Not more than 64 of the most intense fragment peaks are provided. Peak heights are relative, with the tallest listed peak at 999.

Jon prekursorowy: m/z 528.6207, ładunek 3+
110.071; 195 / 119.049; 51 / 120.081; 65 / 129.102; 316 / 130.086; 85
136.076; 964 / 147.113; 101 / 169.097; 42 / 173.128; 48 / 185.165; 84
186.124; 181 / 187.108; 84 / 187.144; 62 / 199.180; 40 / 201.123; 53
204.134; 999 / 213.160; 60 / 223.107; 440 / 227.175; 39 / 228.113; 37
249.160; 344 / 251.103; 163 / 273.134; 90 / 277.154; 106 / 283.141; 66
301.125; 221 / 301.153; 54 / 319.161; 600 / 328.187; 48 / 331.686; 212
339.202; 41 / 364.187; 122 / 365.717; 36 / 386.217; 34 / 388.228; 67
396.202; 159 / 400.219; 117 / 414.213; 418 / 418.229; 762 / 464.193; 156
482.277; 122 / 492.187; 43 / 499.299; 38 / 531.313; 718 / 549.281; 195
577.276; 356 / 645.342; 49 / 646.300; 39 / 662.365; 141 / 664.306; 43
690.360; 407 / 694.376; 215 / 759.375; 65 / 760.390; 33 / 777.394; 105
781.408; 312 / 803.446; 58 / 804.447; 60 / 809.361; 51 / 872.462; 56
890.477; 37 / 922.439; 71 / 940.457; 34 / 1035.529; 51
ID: LYHYIISYIVDGK, probability 99%
Modifications: none
Precursor mass error: +0.5 ppm
Explained intensity: 85%
Cleavages seen: 11 of 12
Protein: Pregnancy-specific beta-1-glycoprotein 9 (PSG9, Q00887)
Observed mass: 1582.840 Da
Identified fragments: [(110.071, "Imm-H"), (129.102, "y1-H2O+"), (130.086, "y1-NH3+"), (136.076, "Imm-Y"), (147.113, "y1+"), (173.128, "internal IS-CO"), (185.165, "internal IV-CO"), (186.124, "y2-H2O+"), (187.108, "y2-NH3+"), (199.180, "internal II-CO"), (201.123, "internal IS"), (204.134, "y2+"), (213.160, "internal IV"), (223.107, "internal SY-CO"), (227.175, "internal II"), (249.160, "a2+"), (251.103, "internal SY"), (277.154, "b2+"), (301.153, "y3-H2O+"), (319.161, "y3+"), (328.187, "internal IVD"), (364.187, "internal ISY"), (386.217, "a3+"), (396.202, "b3-H2O+"), (400.219, "y4-H2O+"), (414.213, "b3+"), (418.229, "y4+"), (464.193, "internal YHY"), (531.313, "y5+"), (549.281, "a4+"), (577.276, "b4+"), (645.342, "y11-H2O++"), (662.365, "a5+"), (690.360, "b5+"), (694.376, "y6+"), (781.408, "y7+"), (803.446, "b6+"), (804.447, "b6+ isotope"), (872.462, "b7-H2O+"), (890.477, "b7+"), (1035.529, "b8-H2O+")]

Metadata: The specimen is from Homo sapiens. For these spectra the fragmentation method was HCD.